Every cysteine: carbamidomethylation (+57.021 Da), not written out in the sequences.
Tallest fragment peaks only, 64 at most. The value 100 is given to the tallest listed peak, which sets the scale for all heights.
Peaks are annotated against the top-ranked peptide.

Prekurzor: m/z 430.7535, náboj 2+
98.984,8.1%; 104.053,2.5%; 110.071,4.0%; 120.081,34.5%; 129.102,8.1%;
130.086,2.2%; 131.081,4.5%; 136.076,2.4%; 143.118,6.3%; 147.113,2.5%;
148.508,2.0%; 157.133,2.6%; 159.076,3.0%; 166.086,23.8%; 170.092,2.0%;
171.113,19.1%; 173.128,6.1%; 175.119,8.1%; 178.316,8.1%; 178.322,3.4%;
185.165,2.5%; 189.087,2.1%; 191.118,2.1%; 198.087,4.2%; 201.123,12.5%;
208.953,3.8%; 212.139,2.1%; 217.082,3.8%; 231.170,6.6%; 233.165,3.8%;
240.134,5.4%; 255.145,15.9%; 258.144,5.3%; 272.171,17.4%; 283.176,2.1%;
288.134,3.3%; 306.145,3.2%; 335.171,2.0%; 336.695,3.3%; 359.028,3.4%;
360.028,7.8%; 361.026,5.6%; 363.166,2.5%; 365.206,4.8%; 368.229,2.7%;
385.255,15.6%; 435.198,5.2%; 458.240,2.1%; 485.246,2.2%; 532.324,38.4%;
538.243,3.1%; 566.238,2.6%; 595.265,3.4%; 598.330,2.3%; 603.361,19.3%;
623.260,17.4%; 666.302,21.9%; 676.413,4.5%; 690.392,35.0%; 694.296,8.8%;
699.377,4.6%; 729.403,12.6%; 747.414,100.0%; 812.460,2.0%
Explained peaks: {"y1 +R": 175.12, "y2 +P": 272.17, "y3 +L": 385.26, "y4 +F": 532.32, "y5 +A": 603.36, "y6 +S": 690.39, "y7 +G": 747.41, "b2 +IG": 171.11, "b3 +S": 258.14, "y2-NH3": 255.15, "y3-NH3": 368.23, "y6-H2O 2+": 336.70, "y7-H2O": 729.40, "y7-H2O 2+": 365.21, "b3-H2O": 240.13, "b5-H2O": 458.24, "a2": 143.12, "SA-CO internal": 131.08, "SA internal": 159.08, "SAF-H2O internal": 288.13, "SAF internal": 306.15, "GSAF internal": 363.17, "imm F": 120.08}
Putative peptide: IGSAFLPR [confident, 99%]
Calculated monoisotopic mass: 859.4916 Da; Mass error: +1.0 ppm; Explained intensity: 62%; Bond coverage: 7 of 7; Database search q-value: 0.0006; Stretches of unproven order: none
Likely co-fragmented peptide: RDYMGAF, charge 2, m/z 430.19; its peaks: y1 166.09, b3 435.20, b4 566.24, b5 623.26, b6 694.30

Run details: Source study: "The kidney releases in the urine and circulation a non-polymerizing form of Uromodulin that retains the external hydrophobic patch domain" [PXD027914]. Recorded for this sample: organism: Homo sapiens; method: Orbitrap Fusion Lumos, trypsin digest, EThcD. Proteolysis: trypsin. Fragmentation: HCD.